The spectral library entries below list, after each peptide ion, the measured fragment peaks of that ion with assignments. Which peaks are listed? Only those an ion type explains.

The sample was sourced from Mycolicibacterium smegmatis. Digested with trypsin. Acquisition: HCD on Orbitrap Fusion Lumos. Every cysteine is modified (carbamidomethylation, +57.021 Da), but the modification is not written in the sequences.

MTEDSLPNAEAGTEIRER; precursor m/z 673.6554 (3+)
175.118: 0.05 "y1"
203.101: 0.02 "internal-TE-CO"
205.099: 0.15 "a2"
212.102: 0.02 "internal-PN"
215.084: 0.08 "b2-H2O"
231.096: 0.03 "internal-TE"
233.094: 0.09 "b2"
344.126: 0.04 "b3-H2O"
346.123: 0.04 "internal-TED"
466.248: 0.02 "y8 2+"
477.163: 0.02 "b4"
530.770: 0.02 "y9 2+"
546.183: 0.02 "b5-H2O"
566.288: 0.02 "y10 2+"
573.345: 0.02 "y4"
671.836: 1.00 "y12 2+"
728.377: 0.13 "y13 2+"
771.893: 0.40 "y14 2+"
829.407: 0.33 "y15 2+"
885.422: 0.12 "y16-NH3 2+"
893.928: 0.48 "y16 2+"
935.444: 0.03 "y17-H2O 2+"
944.451: 0.25 "y17 2+"
1114.539: 0.01 "y10-NH3"
1342.668: 0.01 "y12"
Confidence in the match: firm

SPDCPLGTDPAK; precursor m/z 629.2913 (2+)
129.102: 0.35 "y1-H2O"
130.086: 0.16 "y1-NH3"
147.112: 0.24 "y1"
185.092: 0.14 "b2"
213.086: 0.10 "internal-PD"
282.107: 0.20 "b3-H2O"
300.119: 0.23 "b3"
315.202: 0.67 "y3"
373.115: 0.15 "internal-PDC"
432.153: 0.13 "a4"
460.147: 0.14 "b4"
484.237: 0.14 "internal-PLGTD"
585.774: 0.18 "y11 2+"
586.276: 0.25 "y11 2+ iso1"
588.298: 0.16 "y6"
798.431: 1.00 "y8"
943.380: 0.17 "b9"
958.464: 0.22 "y9"
Confidence in the match: firm

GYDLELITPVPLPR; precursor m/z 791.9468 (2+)
136.075: 0.13 "Imm-Y"
243.133: 0.13 "internal-LE"
336.117: 0.42 "b3"
482.305: 0.22 "y4"
678.426: 0.89 "y6"
779.473: 1.00 "y7"
892.555: 0.77 "y8"
1005.644: 0.44 "y9"
1134.681: 0.20 "y10"
Confidence in the match: firm